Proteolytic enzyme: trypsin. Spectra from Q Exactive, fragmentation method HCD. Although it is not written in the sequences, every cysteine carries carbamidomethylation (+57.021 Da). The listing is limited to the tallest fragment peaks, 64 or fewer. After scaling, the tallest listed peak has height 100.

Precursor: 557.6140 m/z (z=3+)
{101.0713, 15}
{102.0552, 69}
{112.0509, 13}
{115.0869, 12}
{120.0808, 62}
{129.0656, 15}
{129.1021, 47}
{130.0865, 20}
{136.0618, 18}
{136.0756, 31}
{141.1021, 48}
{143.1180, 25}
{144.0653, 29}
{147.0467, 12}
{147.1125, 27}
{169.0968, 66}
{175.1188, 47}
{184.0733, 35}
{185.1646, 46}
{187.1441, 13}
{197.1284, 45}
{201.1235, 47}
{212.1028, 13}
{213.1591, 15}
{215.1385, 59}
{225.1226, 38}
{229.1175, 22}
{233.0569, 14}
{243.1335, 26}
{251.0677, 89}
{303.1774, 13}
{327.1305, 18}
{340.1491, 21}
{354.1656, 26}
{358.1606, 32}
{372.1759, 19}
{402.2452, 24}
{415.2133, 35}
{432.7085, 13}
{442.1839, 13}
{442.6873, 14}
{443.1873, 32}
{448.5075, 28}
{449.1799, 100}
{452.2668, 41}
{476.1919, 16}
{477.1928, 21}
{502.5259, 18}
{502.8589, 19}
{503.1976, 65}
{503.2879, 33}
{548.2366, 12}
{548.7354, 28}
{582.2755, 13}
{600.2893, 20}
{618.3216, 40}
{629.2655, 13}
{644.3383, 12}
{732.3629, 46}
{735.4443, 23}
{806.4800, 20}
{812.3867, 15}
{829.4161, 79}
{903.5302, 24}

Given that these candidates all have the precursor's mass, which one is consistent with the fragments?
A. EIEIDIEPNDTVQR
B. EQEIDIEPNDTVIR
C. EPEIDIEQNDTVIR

EIEIDIEPNDTVQR (A). How many b and y ions does each candidate match? 11 for A, 1 for B and 1 for C.

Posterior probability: 0.99
Ion assignments: Q immonium 101.0713; a1 102.0552; y1 175.1188; a2 215.1385; b2-H2O 225.1226; b2 243.1335; y2 303.1774; PND internal 327.1305; EID-H2O internal 340.1491; b3-H2O 354.1656; EID internal 358.1606; b3 372.1759; y3 402.2452; y7++ 415.2133; y4 503.2879; b5-H2O 582.2755; b5 600.2893; y5 618.3216; y6 732.3629; y7-NH3 812.3867; y7 829.4161